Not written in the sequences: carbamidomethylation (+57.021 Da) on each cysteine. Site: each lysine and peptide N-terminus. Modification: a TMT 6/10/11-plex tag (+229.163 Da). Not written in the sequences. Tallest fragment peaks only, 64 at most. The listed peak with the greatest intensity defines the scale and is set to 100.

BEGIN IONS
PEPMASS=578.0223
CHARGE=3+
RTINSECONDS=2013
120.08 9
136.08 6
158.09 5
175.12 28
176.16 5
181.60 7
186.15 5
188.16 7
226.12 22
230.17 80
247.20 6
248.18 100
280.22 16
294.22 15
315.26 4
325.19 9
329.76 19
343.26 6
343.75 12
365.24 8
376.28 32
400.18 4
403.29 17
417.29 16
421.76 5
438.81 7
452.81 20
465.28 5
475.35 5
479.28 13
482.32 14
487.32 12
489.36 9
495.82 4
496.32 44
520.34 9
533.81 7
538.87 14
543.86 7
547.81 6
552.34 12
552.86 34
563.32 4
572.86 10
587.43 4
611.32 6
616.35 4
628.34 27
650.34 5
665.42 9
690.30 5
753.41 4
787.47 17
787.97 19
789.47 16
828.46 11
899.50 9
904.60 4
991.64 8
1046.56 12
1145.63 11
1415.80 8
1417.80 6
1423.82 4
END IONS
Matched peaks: 120.08 = F immonium, 158.09 = y1-NH3, 175.12 = y1, 230.17 = cleaved tag, 294.22 = b1²⁺, 325.19 = internal PQV, 343.75 = b2²⁺, 417.29 = b3²⁺, 452.81 = b4²⁺, 487.32 = b5-H2O²⁺, 496.32 = b5²⁺, 543.86 = b6-H2O²⁺, 552.86 = b6²⁺, 587.43 = b1, 611.32 = y5-NH3, 628.34 = y5, 665.42 = b8²⁺, 828.46 = y7, 899.50 = y8, 904.60 = b4, 991.64 = b5, 1046.56 = y9, 1145.63 = y10
ID: KVFASLPQVER
Estimated probability: 0.99
Close rivals: none
Molecular formula: C74[13C]8H136N18[15N]2O20
Theoretical neutral mass: 1731.0449 Da
Intensity explained: 45%
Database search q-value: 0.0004
Protein match: WD repeat-containing protein 1 (Wdr1, Q5RKI0)
Position in protein: 7-17
Species: Rattus norvegicus
Precursor neutral mass: 1731.045 Da
Stretches of unproven order: P7-Q8, V9-E10

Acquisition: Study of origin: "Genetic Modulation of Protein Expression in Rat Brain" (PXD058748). Material from Rattus norvegicus was analysed. Recorded for this sample: material: whole brain. The digesting enzyme was trypsin. Mass spectrometer: Orbitrap Fusion. Fragmentation method: HCD.